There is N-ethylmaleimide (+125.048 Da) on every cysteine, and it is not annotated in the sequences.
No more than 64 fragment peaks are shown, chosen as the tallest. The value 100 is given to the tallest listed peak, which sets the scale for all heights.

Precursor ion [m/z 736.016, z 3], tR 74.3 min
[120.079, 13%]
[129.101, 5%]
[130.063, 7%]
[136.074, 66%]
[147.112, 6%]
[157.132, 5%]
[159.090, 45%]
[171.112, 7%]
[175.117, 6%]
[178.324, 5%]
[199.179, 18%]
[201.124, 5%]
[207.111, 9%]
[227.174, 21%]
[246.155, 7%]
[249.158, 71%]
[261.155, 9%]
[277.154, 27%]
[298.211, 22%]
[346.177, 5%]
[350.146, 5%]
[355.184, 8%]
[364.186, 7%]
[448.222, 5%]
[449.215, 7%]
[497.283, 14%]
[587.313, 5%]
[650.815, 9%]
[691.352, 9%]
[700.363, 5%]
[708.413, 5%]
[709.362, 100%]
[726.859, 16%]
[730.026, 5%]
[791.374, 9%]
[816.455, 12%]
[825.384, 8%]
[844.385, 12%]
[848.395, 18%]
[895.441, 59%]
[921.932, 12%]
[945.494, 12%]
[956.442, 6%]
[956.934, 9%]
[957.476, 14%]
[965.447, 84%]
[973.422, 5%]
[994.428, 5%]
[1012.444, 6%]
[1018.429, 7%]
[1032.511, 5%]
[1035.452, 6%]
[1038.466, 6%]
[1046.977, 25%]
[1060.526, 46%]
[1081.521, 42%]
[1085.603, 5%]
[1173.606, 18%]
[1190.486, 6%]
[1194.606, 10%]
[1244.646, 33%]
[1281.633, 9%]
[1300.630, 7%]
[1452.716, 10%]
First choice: IYSFNEGNSLWWPDHVNK (99%)
Mods: none
Share of listed intensity explained: 68%
Bond coverage: 14 of 17
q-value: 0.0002
Fragment ions:
| m/z | ion |
|---|---|
| 120.079 | immonium F |
| 129.101 | y1-H2O |
| 136.074 | immonium Y |
| 147.112 | y1 |
| 159.090 | immonium W |
| 201.124 | SL internal |
| 249.158 | a2 |
| 261.155 | y2 |
| 277.154 | b2 |
| 346.177 | b3-H2O |
| 350.146 | PDH internal |
| 355.184 | y6++ |
| 364.186 | b3 |
| 448.222 | y7++ |
| 449.215 | PDHV internal |
| 497.283 | y4 |
| 691.352 | y6-H2O |
| 709.362 | y6 |
| 726.859 | y12++ |
| 791.374 | y13++ |
| 848.395 | y14++ |
| 895.441 | y7 |
| 921.932 | y15++ |
| 956.442 | y16-H2O++ |
| 956.934 | y16-NH3++ |
| 965.447 | y16++ |
| 994.428 | b9-H2O |
| 1012.444 | b9 |
| 1038.466 | y17-NH3++ |
| 1046.977 | y17++ |
| 1081.521 | y8 |
| 1194.606 | y9 |
| 1281.633 | y10 |

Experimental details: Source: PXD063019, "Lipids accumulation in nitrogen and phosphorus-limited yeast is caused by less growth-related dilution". Organisms in this study: Yarrowia lipolytica and Rhodotorula toruloides. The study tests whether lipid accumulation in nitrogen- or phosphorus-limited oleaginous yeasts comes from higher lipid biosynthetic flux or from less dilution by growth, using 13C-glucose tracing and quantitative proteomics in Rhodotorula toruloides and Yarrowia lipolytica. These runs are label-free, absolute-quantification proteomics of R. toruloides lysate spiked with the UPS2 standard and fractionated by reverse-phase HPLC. The sample: strain: IFO0880; material: cells; method: label-free data-dependent acquisition, Orbitrap Fusion Lumos. For digestion, trypsin was used. Fragmentation | HCD.